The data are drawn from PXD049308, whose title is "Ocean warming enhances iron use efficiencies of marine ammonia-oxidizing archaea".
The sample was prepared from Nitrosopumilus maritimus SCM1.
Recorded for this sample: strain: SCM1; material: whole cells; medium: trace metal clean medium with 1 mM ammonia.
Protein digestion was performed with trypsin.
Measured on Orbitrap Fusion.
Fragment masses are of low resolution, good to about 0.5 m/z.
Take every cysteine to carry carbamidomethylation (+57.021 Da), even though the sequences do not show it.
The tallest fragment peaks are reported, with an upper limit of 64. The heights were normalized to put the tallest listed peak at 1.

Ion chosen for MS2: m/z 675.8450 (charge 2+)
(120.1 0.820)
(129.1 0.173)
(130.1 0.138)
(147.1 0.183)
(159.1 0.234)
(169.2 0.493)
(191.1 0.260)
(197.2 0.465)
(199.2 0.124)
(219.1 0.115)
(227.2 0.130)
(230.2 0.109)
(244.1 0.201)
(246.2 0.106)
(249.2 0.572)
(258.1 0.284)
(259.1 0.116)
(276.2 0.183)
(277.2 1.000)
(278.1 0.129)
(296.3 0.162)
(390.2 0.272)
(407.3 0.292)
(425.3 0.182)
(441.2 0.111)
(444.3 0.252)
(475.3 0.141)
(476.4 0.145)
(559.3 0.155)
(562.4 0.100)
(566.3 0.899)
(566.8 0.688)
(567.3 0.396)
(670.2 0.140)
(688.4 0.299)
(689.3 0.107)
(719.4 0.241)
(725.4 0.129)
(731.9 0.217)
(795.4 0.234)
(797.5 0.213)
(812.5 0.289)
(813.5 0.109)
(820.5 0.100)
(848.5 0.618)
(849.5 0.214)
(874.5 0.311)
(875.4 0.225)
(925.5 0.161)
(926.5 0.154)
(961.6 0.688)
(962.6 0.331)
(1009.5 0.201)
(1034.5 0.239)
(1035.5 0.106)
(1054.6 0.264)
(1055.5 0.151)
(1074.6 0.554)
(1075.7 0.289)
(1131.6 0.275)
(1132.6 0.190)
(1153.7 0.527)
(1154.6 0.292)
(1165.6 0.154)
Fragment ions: 129.1 (y1-H2O), 147.1 (y1), 246.2 (y2), 249.2 (a2), 277.2 (b2), 390.2 (b3), 475.3 (a4), 476.4 (y4), 719.4 (y6), 848.5 (y7), 849.5 (y7 isotope), 961.6 (y8), 962.6 (y8 isotope), 1074.6 (y9), 1075.7 (y9 isotope)
Rank 1: FEILENETEVK
Match confidence: 99%
Could also be: none
Modified residues: none | Precursor error: +2.9 ppm | Explained intensity: 31% | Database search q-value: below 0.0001 | Taxon: Nitrosopumilus maritimus | Measured neutral mass: 1349.675 Da